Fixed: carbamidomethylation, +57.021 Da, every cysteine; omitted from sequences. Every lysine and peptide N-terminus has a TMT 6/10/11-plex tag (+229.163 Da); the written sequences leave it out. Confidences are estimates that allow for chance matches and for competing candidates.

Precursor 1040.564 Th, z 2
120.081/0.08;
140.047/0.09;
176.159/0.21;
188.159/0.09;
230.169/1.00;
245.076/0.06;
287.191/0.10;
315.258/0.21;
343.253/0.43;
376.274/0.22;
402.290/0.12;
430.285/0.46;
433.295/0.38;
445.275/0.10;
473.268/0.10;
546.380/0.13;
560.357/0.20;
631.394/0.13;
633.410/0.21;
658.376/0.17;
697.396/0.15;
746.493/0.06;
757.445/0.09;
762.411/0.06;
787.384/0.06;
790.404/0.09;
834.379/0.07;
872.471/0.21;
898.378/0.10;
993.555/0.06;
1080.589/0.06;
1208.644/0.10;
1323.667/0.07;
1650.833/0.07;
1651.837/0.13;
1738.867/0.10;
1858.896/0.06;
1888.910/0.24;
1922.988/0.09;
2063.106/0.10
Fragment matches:
376.274 y1
433.295 y2
546.380 y3
633.410 y4
746.493 y5
993.555 y7
1080.589 y8
1208.644 y9
1323.667 y10
1650.833 y13
343.253 b1
430.285 b2
658.376 b4
757.445 b5
872.471 b6
315.258 a1
402.290 a2
230.169 intact tag
1651.837 y13 M+1
Proposed peptides: {"LSPMVDQSSCISIGK": "99%"}
Modified residues: only the fixed ones | Molecular formula: C83[13C]8H156N20[15N]2O28S2 | Intensity explained: 65% | Protein's organism: Nematostella vectensis | Precursor neutral mass: 2079.113 Da | Order taken from the database: P3-M4, S9-C10

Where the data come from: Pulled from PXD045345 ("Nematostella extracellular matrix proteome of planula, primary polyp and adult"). Sample origin: Nematostella vectensis. Recorded for this sample: material: decellularized mesoglea (extracellular matrix). The proteins were cleaved with trypsin. Analysis was carried out on Q Exactive.